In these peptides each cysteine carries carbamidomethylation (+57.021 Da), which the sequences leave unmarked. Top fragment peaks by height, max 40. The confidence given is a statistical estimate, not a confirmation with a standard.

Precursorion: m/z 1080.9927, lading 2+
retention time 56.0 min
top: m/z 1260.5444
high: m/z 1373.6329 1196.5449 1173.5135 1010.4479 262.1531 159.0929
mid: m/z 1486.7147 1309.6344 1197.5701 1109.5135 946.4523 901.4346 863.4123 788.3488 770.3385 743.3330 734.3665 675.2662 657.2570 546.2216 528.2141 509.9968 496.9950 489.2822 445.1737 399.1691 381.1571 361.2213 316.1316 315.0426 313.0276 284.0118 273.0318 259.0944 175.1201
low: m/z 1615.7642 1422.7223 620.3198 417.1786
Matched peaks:
159.09,W immonium
175.12,y1
259.09,internal EE
262.15,y2
316.13,internal WE
361.22,y3
399.17,b3-H2O
417.18,b3
445.17,internal WEE
489.28,y4
528.21,b4-H2O
546.22,b4
620.32,y5
657.26,b5-H2O
675.27,b5
734.37,y6
770.34,b6-H2O
788.35,b6
863.41,y7
901.43,b7
946.45,y8-CH4SO
1010.45,y8
1109.51,y9-CH4SO
1173.51,y9
1196.54,y10-CH4SO
1260.54,y10
1309.63,y11-CH4SO
1373.63,y11
1422.72,y12-CH4SO
1486.71,y12
1615.76,y13
Best hit: ETWEELLSYM(ox)ENMQVSR
Reliability: very strong
Precursor mass error: +9.5 ppm
Intensity explained: 83%
Order not fixed by the main ion series: E1-W3

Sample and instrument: The biological material was derived from Homo sapiens. Frag. method: HCD.